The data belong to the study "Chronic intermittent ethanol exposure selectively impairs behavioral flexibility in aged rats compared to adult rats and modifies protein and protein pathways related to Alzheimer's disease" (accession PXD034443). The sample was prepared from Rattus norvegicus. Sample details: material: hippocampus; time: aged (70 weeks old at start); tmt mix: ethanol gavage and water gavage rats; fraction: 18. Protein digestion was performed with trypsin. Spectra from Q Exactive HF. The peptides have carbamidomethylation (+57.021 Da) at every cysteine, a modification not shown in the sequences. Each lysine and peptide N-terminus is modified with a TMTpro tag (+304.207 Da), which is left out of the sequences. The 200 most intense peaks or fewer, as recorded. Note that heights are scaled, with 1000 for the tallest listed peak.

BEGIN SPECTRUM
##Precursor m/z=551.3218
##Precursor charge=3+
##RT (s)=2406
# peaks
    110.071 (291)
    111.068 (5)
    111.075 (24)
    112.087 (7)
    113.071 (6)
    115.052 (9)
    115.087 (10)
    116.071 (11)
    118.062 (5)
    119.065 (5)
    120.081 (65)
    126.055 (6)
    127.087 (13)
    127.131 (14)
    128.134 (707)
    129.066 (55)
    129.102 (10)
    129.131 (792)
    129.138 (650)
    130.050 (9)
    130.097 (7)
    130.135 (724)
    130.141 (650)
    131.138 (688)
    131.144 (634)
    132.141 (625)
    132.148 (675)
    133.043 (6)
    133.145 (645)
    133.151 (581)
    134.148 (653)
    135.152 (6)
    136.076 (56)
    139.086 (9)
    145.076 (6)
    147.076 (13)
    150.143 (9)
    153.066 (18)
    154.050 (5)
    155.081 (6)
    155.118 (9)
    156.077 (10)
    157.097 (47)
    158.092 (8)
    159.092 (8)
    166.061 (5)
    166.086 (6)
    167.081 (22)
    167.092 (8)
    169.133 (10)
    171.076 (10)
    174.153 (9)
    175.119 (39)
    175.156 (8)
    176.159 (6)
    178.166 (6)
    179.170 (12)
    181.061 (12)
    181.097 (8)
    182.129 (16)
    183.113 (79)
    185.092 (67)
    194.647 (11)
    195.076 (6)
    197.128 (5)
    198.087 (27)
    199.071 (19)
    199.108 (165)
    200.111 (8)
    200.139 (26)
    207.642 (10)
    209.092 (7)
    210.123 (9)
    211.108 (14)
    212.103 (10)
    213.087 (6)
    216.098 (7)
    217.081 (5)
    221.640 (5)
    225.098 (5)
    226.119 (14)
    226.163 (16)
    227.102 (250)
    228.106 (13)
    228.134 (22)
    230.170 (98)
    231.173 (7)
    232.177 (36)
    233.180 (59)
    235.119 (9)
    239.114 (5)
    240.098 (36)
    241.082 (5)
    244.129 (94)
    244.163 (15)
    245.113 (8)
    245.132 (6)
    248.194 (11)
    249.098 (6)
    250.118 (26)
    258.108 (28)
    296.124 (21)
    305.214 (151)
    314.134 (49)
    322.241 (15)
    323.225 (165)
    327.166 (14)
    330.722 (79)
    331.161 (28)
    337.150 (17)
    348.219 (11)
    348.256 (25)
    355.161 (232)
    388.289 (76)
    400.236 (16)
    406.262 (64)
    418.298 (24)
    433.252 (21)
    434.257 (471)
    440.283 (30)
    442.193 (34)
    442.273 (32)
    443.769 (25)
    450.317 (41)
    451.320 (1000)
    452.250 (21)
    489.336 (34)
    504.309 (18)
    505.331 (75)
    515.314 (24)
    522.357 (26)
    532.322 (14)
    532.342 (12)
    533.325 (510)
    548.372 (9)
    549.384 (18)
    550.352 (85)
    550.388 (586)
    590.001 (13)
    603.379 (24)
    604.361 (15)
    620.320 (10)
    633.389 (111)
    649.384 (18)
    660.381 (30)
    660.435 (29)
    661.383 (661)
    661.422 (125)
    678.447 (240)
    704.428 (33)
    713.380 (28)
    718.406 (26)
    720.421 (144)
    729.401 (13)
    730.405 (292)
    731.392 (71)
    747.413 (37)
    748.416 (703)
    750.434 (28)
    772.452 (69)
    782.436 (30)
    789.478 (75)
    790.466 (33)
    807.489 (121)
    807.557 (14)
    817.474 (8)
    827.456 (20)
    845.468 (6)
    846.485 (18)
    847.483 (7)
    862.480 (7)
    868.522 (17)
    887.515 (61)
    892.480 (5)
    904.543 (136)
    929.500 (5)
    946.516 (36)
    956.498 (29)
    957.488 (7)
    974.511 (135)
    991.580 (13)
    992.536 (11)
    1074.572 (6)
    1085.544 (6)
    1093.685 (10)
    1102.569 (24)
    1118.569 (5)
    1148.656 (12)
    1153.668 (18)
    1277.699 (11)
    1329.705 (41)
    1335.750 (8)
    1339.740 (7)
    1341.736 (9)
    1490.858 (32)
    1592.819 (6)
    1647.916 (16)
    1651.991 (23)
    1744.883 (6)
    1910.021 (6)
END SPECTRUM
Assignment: EVQSPEQVK
Assignment confidence: 99%
Modified residues: only the fixed ones
Theoretical neutral mass: 1650.9438 Da
Precursor mass error: -0.1 ppm
Matched intensity: 81%
Bonds covered: 8 of 8
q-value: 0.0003
Neutral mass: 1650.944 Da
Matched peaks: 127.131 [tag reporter]; 128.134 [tag reporter]; 129.131 [tag reporter]; 129.138 [tag reporter]; 130.135 [tag reporter]; 130.141 [tag reporter]; 131.138 [tag reporter]; 131.144 [tag reporter]; 132.141 [tag reporter]; 132.148 [tag reporter]; 133.145 [tag reporter]; 133.151 [tag reporter]; 134.148 [tag reporter]; 135.152 [tag reporter]; 157.097 [int. SP-28]; 167.081 [int. SP-18]; 185.092 [int. SP]; 198.087 [int. QS-18]; 199.108 [int. PE-28]; 200.111 [int. PE-28 isotope]; 200.139 [int. VQ-28]; 209.092 [int. PE-18]; 216.098 [int. QS]; 226.163 [y1^2+]; 227.102 [int. PE]; 228.106 [int. PE isotope]; 228.134 [int. VQ]; 240.098 [int. EQ-18]; 258.108 [int. EQ]; 296.124 [int. SPE-18]; 305.214 [cleaved tag]; 314.134 [int. SPE]; 337.150 [int. PEQ-18]; 355.161 [int. PEQ]; 406.262 [a1]; 434.257 [b1]; 442.193 [int. QSPE]; 443.769 [y5-18^2+]; 451.320 [y1]; 505.331 [a2]; 515.314 [b2-18]; 533.325 [b2]; 633.389 [a3]; 660.435 [y3-18]; 661.383 [b3]; 661.422 [y3-17]; 678.447 [y3]; 720.421 [a4]; 730.405 [b4-18]; 731.392 [b4-17]; 748.416 [b4]; 789.478 [y4-18]; 790.466 [y4-17]; 807.489 [y4]; 817.474 [a5]; 827.456 [b5-18]; 845.468 [b5]; 887.515 [y5-17]; 904.543 [y5]; 946.516 [a6]; 956.498 [b6-18]; 957.488 [b6-17]; 974.511 [b6]; 991.580 [y6]; 1074.572 [a7]; 1085.544 [b7-17]; 1102.569 [b7]